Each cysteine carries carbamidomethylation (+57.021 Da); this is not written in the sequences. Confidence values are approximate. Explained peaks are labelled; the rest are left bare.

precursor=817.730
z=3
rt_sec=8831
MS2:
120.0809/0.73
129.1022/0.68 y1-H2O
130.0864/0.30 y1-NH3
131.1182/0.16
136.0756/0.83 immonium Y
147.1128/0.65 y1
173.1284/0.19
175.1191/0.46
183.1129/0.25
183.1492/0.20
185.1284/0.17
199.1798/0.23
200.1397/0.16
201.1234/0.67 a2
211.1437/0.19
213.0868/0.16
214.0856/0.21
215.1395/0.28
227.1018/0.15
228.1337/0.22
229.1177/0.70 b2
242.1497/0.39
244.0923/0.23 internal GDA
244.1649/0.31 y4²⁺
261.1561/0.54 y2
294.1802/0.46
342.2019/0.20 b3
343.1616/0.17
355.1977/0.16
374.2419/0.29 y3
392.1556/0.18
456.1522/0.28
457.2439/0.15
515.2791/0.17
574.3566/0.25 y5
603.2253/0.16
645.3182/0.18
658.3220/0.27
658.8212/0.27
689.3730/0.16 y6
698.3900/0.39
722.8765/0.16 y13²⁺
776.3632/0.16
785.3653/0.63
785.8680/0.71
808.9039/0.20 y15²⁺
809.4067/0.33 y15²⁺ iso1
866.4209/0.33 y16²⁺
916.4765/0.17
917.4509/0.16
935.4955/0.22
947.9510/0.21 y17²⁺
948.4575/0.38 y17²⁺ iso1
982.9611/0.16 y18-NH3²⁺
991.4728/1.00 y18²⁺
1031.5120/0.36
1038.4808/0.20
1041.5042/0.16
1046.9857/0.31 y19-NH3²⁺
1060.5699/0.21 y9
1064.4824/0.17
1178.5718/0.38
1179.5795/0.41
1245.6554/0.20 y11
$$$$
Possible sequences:
1) LDLQSYDGDAQGKEEIDSILNK, 99%
Monoisotopic mass: 2450.1813 Da
Matched intensity: 46%
Source protein: Spermine synthase (SMS, P52788)
Protein positions: 71-92
Taxon: Homo sapiens
Observed mass: 2450.168 Da

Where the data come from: The specimen is from Homo sapiens. Sample details: run type: fraction series; strain: HEK293; material: cells; dose: 250 µg peptide; fraction: 01. Fragment ions were generated by HCD.